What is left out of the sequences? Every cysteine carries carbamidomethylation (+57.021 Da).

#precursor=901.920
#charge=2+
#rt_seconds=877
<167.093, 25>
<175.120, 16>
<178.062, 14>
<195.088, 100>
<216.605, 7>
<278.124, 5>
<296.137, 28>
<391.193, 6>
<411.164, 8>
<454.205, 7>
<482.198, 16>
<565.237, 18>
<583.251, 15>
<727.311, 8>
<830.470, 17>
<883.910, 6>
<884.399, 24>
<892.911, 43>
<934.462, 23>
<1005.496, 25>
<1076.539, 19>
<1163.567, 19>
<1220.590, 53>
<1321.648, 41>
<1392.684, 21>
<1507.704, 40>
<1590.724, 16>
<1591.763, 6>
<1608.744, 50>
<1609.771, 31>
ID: GHTDATGSAASNQTLSER [high]
PTMs: none
Theoretical neutral mass: 1801.8191 Da
Intensity explained: 85%
Cleavages seen: 11 of 17
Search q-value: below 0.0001
Fragment matches: a2 167.093 | y1 175.120 | b2 195.088 | b3-18 278.124 | b3 296.137 | y3 391.193 | b4 411.164 | a5 454.205 | b5 482.198 | b6-18 565.237 | b6 583.251 | b8 727.311 | parent-18^2 892.911 | y8 934.462 | y9 1005.496 | y10 1076.539 | y11 1163.567 | y12 1220.590 | y13 1321.648 | y14 1392.684 | y15 1507.704 | y16-18 1590.724 | y16 1608.744

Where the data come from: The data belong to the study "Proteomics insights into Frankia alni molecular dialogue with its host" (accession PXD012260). Sample species: Frankia alni ACN14a. The sample: strain: ACN14a. The protein sample was treated with trypsin for digestion. The peptides were measured on Q Exactive.